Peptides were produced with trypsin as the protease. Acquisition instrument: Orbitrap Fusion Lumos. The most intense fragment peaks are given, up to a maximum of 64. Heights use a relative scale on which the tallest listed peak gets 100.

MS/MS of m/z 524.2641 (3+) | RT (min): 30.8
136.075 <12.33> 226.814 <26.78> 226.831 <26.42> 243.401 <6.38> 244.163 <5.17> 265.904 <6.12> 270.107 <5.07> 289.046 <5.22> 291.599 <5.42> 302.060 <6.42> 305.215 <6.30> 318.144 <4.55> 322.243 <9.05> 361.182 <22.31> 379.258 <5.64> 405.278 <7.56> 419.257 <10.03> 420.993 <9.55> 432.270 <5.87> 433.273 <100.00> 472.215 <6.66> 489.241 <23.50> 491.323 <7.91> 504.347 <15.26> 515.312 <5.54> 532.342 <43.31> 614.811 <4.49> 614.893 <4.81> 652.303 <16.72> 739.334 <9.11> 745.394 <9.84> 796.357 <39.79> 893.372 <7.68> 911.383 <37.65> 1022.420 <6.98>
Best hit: [TMTpro]-QVQDGSYQGER
Estimated confidence: 99%
Modified residues: a TMTpro tag on the N-terminus
Chemical formula: C59[13C]7H104N18[15N]2O24
Theoretical neutral mass: 1569.7708 Da
Precursor mass error: -0.2 ppm
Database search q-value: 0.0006
Order taken from the database: G9-R11
Identified fragments:
- imm Y, 136.08
- cleaved tag, 305.22
- y5-NH3++, 318.14
- y3, 361.18
- a1, 405.28
- b1, 433.27
- y4-NH3, 472.22
- y4, 489.24
- a2, 504.35
- b2-NH3, 515.31
- b2, 532.34
- y5, 652.30
- y6, 739.33
- y7, 796.36
- y8-H2O, 893.37
- y8, 911.38
- y9-NH3, 1022.42